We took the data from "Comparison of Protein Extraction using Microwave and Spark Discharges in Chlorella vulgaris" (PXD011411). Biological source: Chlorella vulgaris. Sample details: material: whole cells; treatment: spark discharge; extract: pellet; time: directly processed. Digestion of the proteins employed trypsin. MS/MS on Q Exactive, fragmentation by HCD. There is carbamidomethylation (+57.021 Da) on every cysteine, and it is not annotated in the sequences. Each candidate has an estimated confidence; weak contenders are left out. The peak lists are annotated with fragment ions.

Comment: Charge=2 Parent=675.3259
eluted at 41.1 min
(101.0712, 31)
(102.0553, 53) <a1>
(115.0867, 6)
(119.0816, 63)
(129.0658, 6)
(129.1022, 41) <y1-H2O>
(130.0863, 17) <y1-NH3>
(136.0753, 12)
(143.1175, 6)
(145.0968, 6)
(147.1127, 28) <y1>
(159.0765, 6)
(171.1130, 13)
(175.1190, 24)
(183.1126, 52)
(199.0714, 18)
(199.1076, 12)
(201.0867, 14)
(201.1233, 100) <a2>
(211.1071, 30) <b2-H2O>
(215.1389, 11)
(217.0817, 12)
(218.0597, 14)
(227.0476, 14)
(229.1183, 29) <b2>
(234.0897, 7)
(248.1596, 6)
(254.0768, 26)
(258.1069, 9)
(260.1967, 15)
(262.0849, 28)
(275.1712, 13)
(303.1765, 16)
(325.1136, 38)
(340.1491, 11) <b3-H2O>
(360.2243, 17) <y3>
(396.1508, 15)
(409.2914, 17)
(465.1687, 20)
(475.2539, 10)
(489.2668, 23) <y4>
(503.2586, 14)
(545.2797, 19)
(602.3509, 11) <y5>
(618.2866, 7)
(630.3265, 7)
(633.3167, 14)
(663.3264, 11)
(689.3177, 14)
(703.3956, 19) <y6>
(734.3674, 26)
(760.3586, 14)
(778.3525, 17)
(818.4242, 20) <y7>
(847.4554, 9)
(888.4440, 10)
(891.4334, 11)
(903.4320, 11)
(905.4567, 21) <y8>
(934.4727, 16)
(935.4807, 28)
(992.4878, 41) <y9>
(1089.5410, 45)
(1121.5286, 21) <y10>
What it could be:
1) EVESSDTIENVK (prob. 99%)
PTMs: none; Formula: C55H92N14O25; Calculated monoisotopic mass: 1348.6358 Da; Error: +1.1 ppm; Bonds covered: 9 of 11; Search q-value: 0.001; Precursor neutral mass: 1348.637 Da; Peptide ends: one end was not made by the enzyme; Stretches of unproven order: E1-V2, N10-V11